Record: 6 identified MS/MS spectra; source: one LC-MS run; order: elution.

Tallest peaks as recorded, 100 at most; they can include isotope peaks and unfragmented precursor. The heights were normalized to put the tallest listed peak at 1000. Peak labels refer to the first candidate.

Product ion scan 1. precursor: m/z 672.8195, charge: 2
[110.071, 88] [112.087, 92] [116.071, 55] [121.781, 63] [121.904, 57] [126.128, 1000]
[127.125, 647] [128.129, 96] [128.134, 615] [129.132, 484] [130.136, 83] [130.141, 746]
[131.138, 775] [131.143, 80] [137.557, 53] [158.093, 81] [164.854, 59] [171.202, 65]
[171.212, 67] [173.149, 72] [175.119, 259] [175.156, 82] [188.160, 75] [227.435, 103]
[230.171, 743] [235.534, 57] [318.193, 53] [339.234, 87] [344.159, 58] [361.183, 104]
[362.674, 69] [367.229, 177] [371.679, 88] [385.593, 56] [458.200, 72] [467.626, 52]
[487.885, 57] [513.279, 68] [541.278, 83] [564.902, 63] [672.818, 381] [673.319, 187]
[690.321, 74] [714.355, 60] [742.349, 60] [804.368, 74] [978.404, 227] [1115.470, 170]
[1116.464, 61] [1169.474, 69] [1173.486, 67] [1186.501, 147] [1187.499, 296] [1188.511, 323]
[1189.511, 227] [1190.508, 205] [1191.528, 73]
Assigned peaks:
immonium H	110.071
immonium R-NH3	112.087
reporter ion	126.128
reporter ion	127.125
reporter ion	128.129
reporter ion	128.134
reporter ion	129.132
reporter ion	130.136
reporter ion	130.141
reporter ion	131.138
reporter ion	131.143
y1-NH3	158.093
y1	175.119
tag ion	230.171
a1	339.234
y3-NH3	344.159
y3	361.183
b4-H2O++	362.674
b1	367.229
b4++	371.679
y4-NH3	458.200
a2	513.279
b2	541.278
precursor++	672.818
precursor++ isotope	673.319
y6	690.321
a4	714.355
b4	742.349
y7	804.368
y8	978.404
Best candidate: [+229.1629]-HC[+71.0371]NSQNGER (90%)
Protein: Cytosolic acyl coenzyme A thioester hydrolase (ACOT7, O00154)

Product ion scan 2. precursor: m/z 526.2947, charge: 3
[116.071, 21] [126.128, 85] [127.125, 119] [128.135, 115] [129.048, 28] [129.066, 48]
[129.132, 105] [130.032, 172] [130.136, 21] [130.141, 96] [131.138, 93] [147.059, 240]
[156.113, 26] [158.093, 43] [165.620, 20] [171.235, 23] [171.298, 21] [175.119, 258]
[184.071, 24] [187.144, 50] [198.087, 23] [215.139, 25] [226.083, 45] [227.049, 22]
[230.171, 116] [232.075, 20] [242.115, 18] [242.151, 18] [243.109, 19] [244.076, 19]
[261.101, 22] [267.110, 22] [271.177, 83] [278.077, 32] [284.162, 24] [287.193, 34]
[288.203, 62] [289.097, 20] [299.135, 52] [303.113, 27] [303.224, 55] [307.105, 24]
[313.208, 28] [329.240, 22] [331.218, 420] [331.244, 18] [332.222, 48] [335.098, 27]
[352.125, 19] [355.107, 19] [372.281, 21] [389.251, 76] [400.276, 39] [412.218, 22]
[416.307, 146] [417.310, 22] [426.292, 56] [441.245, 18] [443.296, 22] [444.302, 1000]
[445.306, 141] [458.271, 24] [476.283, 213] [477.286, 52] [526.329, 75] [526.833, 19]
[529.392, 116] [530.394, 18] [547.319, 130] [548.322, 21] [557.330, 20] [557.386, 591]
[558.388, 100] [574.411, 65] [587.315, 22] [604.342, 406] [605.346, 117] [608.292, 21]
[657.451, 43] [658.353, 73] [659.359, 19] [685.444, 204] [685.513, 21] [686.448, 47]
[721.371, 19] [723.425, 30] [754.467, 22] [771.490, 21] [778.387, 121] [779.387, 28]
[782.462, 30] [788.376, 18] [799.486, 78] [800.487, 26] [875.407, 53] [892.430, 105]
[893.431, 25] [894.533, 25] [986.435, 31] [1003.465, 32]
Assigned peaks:
reporter ion	126.128
reporter ion	127.125
reporter ion	128.135
int. GA	129.066
reporter ion	129.132
reporter ion	130.136
reporter ion	130.141
reporter ion	131.138
y1-NH3	158.093
y1	175.119
int. TI-CO	187.144
int. TI	215.139
tag ion	230.171
int. C[+71.0371]G	232.075
int. IQ	242.151
int. QN	243.109
int. NC[+71.0371]-CO	261.101
y2-NH3	271.177
y2	288.203
int. NC[+71.0371]	289.097
int. C[+71.0371]GA	303.113
a1	303.224
b1	331.218
b1 isotope	332.222
y3	389.251
a2	416.307
a2 isotope	417.310
b2-H2O	426.292
b2	444.302
b2 isotope	445.306
y4-H2O	458.271
y4	476.283
y4 isotope	477.286
a3	529.392
a3 isotope	530.394
y5	547.319
y5 isotope	548.322
b3	557.386
b3 isotope	558.388
y6-NH3	587.315
y6	604.342
y6 isotope	605.346
a4	657.451
b4	685.444
b4 isotope	686.448
a5	771.490
y7	778.387
y7 isotope	779.387
b5-NH3	782.462
b5	799.486
b5 isotope	800.487
y8-NH3	875.407
y8	892.430
y8 isotope	893.431
y9-NH3	1003.465
Best candidate: [+229.1629]-TLIQNC[+71.0371]GASTIR (90%)
Protein: T-complex protein 1 subunit gamma (CCT3, P49368)

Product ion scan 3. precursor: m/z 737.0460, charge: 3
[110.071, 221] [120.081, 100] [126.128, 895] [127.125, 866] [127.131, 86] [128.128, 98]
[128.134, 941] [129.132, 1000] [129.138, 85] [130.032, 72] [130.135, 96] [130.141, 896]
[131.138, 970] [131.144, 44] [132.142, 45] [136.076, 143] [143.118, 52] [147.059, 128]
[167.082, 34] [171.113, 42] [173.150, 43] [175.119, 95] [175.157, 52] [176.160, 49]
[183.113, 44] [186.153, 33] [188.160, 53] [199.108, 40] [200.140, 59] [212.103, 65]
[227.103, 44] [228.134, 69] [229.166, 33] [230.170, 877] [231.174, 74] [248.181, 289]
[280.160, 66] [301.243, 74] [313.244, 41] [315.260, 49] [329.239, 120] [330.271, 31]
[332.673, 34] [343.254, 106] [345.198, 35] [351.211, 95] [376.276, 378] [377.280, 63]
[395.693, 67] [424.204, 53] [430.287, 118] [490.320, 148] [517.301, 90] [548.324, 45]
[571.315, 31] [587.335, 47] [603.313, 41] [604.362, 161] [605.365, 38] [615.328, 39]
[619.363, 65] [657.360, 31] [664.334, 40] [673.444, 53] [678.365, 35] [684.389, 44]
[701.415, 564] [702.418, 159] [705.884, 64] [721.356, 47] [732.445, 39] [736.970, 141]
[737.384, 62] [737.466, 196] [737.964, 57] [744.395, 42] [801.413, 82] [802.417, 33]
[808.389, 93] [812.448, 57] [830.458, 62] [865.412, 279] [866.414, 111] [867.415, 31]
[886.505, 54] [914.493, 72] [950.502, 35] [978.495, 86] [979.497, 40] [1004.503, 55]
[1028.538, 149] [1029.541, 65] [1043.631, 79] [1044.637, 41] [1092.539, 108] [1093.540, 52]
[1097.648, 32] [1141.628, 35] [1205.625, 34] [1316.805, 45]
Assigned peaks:
reporter ion	126.128
reporter ion	127.125
reporter ion	127.131
reporter ion	128.128
reporter ion	128.134
reporter ion	129.132
reporter ion	129.138
reporter ion	130.135
reporter ion	130.141
reporter ion	131.138
reporter ion	131.144
reporter ion isotope	132.142
tag ion	230.170
tag ion isotope	231.174
a1	315.260
b1	343.254
y4++	351.211
y1	376.276
y1 isotope	377.280
y2	490.320
b2	517.301
y3-NH3	587.335
y3	604.362
y3 isotope	605.365
b4-CH4SO	657.360
b3	664.334
y4-NH3	684.389
y4	701.415
y4 isotope	702.418
b4	721.356
b5-CH4SO	744.395
b6-CH4SO	801.413
b6-CH4SO isotope	802.417
b5	808.389
y5-H2O	812.448
y5	830.458
b6	865.412
b6 isotope	866.414
b6 2nd isotope	867.415
b7-CH4SO	914.493
a7	950.502
b7	978.495
b7 isotope	979.497
y6	1004.503
b8-CH4SO	1028.538
b8-CH4SO isotope	1029.541
b8	1092.539
b8 isotope	1093.540
b9-CH4SO	1141.628
b9	1205.625
Best candidate: [+229.1629]-LC[+71.0371]M[+15.9949]GSGLNLC[+71.0371]EPNNK[+229.1629] (90%)
Protein: Serotransferrin (TF, P02787)

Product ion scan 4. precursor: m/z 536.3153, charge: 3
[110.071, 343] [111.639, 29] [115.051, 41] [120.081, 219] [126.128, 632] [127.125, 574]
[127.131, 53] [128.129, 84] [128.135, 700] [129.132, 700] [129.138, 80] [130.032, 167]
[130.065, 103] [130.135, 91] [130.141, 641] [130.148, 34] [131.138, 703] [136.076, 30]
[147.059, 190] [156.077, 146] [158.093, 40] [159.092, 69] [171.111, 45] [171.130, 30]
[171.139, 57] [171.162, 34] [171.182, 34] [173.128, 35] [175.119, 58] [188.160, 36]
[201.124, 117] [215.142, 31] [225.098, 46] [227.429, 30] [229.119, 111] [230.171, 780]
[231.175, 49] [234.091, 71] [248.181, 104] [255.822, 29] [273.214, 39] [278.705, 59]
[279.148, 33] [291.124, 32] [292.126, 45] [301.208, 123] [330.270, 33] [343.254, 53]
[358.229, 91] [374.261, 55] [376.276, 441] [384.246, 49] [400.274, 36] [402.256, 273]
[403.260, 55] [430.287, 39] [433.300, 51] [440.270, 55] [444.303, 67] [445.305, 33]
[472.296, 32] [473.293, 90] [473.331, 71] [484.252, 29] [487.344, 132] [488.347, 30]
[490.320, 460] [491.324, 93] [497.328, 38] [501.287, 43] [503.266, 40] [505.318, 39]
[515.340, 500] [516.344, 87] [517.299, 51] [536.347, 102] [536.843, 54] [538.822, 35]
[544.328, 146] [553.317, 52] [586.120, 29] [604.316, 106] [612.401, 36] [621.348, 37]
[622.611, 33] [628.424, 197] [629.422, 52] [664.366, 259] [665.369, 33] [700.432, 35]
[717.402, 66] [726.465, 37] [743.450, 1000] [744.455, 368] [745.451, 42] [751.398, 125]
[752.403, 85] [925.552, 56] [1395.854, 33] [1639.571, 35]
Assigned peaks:
reporter ion	126.128
reporter ion	127.125
reporter ion	127.131
reporter ion	128.129
reporter ion	128.135
reporter ion	129.132
reporter ion	129.138
reporter ion	130.135
reporter ion	130.141
reporter ion	130.148
reporter ion	131.138
int. LS-CO	173.128
int. LS	201.124
int. TI	215.142
int. LD	229.119
tag ion	230.171
tag ion isotope	231.175
a1	273.214
b1	301.208
a2	374.261
y1	376.276
b2-H2O	384.246
b2	402.256
b2 isotope	403.260
y2-NH3	473.293
a3	487.344
a3 isotope	488.347
y2	490.320
y2 isotope	491.324
b3-H2O	497.328
b3	515.340
b3 isotope	516.344
b4	628.424
y3	664.366
y3 isotope	665.369
b5	743.450
b5 isotope	744.455
y4	751.398
y4 isotope	752.403
b7-H2O	925.552
Best candidate: [+229.1629]-ATILDLSC[+71.0371]NK[+229.1629] (90%)
Protein: Leucine-rich repeat-containing protein 59 (LRRC59, Q96AG4)

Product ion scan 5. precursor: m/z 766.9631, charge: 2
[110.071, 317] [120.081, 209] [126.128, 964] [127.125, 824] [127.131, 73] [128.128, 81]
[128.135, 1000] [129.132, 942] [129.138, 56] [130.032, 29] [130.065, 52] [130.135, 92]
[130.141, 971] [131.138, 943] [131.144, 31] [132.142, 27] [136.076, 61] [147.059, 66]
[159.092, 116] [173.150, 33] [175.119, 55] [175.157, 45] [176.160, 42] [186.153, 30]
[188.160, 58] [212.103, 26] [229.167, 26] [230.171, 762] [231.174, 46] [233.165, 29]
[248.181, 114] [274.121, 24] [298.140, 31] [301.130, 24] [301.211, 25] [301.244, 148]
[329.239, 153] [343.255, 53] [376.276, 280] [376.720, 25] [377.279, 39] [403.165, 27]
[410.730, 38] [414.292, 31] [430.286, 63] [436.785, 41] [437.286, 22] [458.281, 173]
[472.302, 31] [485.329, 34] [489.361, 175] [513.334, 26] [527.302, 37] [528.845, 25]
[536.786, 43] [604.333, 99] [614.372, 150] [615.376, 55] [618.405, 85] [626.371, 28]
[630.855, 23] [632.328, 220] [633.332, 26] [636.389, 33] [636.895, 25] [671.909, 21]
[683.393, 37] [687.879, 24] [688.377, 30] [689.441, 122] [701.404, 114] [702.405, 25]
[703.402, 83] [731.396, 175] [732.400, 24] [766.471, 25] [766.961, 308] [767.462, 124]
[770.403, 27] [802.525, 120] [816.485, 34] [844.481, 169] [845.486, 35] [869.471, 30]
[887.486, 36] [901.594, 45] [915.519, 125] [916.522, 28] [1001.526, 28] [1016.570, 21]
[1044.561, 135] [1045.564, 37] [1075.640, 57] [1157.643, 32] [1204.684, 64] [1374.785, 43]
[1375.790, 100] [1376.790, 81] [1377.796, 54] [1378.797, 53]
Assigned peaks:
reporter ion	126.128
reporter ion	127.125
reporter ion	127.131
reporter ion	128.128
reporter ion	128.135
reporter ion	129.132
reporter ion	129.138
reporter ion	130.135
reporter ion	130.141
reporter ion	131.138
reporter ion	131.144
reporter ion isotope	132.142
tag ion	230.171
tag ion isotope	231.174
a1	301.244
b1	329.239
y1	376.276
y1 isotope	377.279
int. EC[+71.0371]V	403.165
a2	430.286
b2	458.281
y2	489.361
a3	604.333
y3	618.405
b3	632.328
b3 isotope	633.332
y4	689.441
a4	703.402
b4	731.396
b4 isotope	732.400
precursor++	766.961
precursor++ isotope	767.462
y5	802.525
a5	816.485
b5	844.481
b5 isotope	845.486
y6	901.594
b6	915.519
b6 isotope	916.522
a7	1016.570
b7	1044.561
b7 isotope	1045.564
y7	1075.640
b8	1157.643
y8	1204.684
Best candidate: [+229.1629]-VEC[+71.0371]VLAELK[+229.1629] (90%)
Protein: Ribosomal biogenesis protein LAS1L (LAS1L, Q9Y4W2)

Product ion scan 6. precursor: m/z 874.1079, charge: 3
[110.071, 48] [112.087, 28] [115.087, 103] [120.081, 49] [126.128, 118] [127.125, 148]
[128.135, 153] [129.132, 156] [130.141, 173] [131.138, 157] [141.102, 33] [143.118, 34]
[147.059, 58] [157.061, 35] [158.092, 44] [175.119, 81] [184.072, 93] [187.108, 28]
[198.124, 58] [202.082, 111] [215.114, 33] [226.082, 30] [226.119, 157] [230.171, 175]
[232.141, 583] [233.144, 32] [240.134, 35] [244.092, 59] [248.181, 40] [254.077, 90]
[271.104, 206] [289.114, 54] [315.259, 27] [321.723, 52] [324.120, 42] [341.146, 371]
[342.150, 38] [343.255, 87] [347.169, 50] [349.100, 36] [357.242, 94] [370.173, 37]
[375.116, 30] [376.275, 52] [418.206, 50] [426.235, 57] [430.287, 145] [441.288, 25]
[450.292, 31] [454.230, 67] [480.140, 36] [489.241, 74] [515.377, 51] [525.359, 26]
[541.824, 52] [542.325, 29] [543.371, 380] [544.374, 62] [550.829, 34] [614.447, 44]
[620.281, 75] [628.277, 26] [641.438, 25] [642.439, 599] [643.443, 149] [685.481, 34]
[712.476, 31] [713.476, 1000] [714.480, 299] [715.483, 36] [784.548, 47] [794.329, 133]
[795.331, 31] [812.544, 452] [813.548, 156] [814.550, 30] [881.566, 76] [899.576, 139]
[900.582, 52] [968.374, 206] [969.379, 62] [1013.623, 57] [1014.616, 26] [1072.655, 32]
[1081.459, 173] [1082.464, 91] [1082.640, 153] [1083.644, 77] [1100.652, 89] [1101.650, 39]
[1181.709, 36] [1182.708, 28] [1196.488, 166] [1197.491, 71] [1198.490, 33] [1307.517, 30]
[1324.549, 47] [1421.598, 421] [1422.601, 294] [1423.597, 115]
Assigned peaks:
immonium R-NH3	112.087
reporter ion	126.128
reporter ion	127.125
reporter ion	128.135
reporter ion	129.132
reporter ion	130.141
reporter ion	131.138
y1-NH3	158.092
y1	175.119
int. SN-H2O	184.072
int. VS	187.108
int. PQ-CO	198.124
int. SN	202.082
y2-NH3	215.114
int. PQ	226.119
tag ion	230.171
y2	232.141
y2 isotope	233.144
int. QD	244.092
int. SNS-H2O	271.104
int. SNS	289.114
a1	315.259
int. PQD	341.146
int. PQD isotope	342.150
b1	343.255
y3	347.169
int. C[+71.0371]C[+71.0371]	349.100
y4	418.206
b2	430.287
int. PQDI	454.230
int. C[+71.0371]C[+71.0371]M	480.140
y5	489.241
a3	515.377
b3-H2O	525.359
b3	543.371
b3 isotope	544.374
a4	614.447
y6	620.281
int. PQDIC[+71.0371]	628.277
b4	642.439
b4 isotope	643.443
a5	685.481
b5	713.476
b5 isotope	714.480
b5 2nd isotope	715.483
a6	784.548
y7	794.329
y7 isotope	795.331
b6	812.544
b6 isotope	813.548
b6 2nd isotope	814.550
b7-H2O	881.566
b7	899.576
b7 isotope	900.582
y8	968.374
y8 isotope	969.379
b8	1013.623
a9	1072.655
y9	1081.459
y9 isotope	1082.464
b9-H2O	1082.640
b9-H2O isotope	1083.644
b9	1100.652
b9 isotope	1101.650
b10-H2O	1181.709
b10-H2O isotope	1182.708
y10	1196.488
y10 isotope	1197.491
y10 2nd isotope	1198.490
y11-NH3	1307.517
y11	1324.549
y12	1421.598
y12 isotope	1422.601
y12 2nd isotope	1423.597
Best candidate: [+229.1629]-LSLVAVSNSVPQDIC[+71.0371]C[+71.0371]MAADGR (90%)
Protein: WD repeat-containing protein 36 (WDR36, Q8NI36)

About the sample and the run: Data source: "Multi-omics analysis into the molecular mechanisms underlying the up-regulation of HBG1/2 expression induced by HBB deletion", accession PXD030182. Species of origin: Homo sapiens. Experimental condition: strain: HUDEP2; material: cells; mixed conditions: wild type and HBB knockout. Digestion was done with trypsin. Instrument and fragmentation method: LTQ Orbitrap, HCD.